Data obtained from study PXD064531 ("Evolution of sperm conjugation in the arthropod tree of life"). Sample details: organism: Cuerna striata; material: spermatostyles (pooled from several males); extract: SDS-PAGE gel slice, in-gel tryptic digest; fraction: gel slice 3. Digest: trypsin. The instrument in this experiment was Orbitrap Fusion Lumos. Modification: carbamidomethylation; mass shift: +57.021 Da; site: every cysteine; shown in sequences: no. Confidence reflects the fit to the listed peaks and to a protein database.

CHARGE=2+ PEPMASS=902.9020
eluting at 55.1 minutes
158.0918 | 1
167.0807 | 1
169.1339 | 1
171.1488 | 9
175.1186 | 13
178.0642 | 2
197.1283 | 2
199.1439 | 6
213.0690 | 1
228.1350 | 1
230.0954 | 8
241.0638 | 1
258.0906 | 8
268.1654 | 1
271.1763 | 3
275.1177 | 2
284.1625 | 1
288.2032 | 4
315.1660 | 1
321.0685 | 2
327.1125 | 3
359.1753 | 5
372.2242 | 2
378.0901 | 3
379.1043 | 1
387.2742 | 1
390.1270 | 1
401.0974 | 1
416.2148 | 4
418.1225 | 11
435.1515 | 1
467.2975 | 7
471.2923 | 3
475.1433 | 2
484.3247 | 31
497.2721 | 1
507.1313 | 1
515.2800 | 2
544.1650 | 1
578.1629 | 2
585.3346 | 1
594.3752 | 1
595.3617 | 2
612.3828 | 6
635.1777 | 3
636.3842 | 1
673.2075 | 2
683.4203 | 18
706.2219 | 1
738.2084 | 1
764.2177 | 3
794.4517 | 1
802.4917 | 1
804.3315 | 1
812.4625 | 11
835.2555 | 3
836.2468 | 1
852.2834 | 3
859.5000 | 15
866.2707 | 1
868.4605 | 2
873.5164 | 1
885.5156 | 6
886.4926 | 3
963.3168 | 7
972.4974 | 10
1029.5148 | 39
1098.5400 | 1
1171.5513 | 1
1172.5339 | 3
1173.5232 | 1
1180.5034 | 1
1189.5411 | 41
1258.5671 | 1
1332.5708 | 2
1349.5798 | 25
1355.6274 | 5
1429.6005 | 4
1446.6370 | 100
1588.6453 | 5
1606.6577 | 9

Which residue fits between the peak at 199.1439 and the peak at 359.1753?
The residue matching the gap of 160.0314 is cysteine (C) with carbamidomethylation, residue mass 160.0306.

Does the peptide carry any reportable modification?
The answer is no.

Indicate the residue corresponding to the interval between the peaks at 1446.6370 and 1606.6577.
They sit 160.0207 apart, and that matches cysteine (C) with carbamidomethylation (residue mass 160.0306).

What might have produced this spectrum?
VVCPCCGCEAQPVIR (99%)

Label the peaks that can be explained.
  158.0918 y1-NH3
  169.1339 PV-CO internal
  171.1488 a2
  175.1186 y1
  197.1283 PV internal
  199.1439 b2
  230.0954 CP-CO internal
  258.0906 CP internal
  271.1763 y2-NH3
  288.2032 y2
  321.0685 CC internal
  359.1753 b3
  378.0901 CCG internal
  387.2742 y3
  418.1225 CPC internal
  467.2975 y4-NH3
  475.1433 PCCG internal
  484.3247 y4
  507.1313 CGCE internal
  595.3617 y5-NH3
  612.3828 y5
  635.1777 PCCGC internal
  683.4203 y6
  764.2177 PCCGCE internal
  794.4517 y7-H2O
  812.4625 y7
  972.4974 y8
  1029.5148 y9
  1189.5411 y10
  1349.5798 y11
  1429.6005 y12-NH3
  1446.6370 y12
  1588.6453 y13-H2O
  1606.6577 y13

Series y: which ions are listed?
y1, y2, y3, y4, y5, y6, y7, y8, y9, y10, y11, y12 and y13.

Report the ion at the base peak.
mz=1446.6370; ion=y12; description=the last 12 residues (PCCGCEAQPVIR), charge 1+